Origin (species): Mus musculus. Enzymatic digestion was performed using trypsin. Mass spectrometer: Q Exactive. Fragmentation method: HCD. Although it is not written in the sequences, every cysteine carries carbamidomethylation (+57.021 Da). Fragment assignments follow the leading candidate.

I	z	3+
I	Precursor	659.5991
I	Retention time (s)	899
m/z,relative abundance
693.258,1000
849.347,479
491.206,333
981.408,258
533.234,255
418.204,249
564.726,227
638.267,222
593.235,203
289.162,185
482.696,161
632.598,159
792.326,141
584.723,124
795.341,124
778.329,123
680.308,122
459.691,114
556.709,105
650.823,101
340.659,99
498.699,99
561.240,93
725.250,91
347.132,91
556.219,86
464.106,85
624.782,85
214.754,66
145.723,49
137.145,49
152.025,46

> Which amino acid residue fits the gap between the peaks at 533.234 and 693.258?
Here the gap is 160.024, a match for cysteine (C) with carbamidomethylation with its residue mass of 160.031.

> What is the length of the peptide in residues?
17 amino acid residues.

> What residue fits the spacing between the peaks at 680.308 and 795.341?
Delta = 115.033; match: aspartate (D) (residue mass 115.027).

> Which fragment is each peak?
289.162 -> y_3 +GGR | 418.204 -> y_4 +E | 533.234 -> y_5 +D | 693.258 -> y_6 +C | 347.132 -> y_6++ | 792.326 -> y_7 +V | 849.347 -> y_8 +G | 498.699 -> y_9++ +M(+15.99) | 680.308 -> b_5 | 340.659 -> b_5++ | 795.341 -> b_6 +D | 981.408 -> b_8 +GE | 491.206 -> b_8++ | 564.726 -> b_9++ +M(+15.99) | 593.235 -> b_10++ +G | 482.696 -> b_8-NH3++ | 556.219 -> b_9-NH3++ | 584.723 -> b_10-NH3++ | 638.267 -> precursor-CH4SO+++

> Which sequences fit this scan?
QRHEEDGEM(+15.99)GVCDEGGR 99%

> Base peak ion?
The ion y_6 gives the peak at m/z 693.258; it corresponds to the last 6 residues (CDEGGR), charge 1+.

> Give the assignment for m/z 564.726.
m/z 564.726: b_9++, the first 9 residues (QRHEEDGEM), charge 2+.

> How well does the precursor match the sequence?
theoretical_mz=659.5989; error=+0.3 ppm.

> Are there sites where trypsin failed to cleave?
Missed after R2; count 1.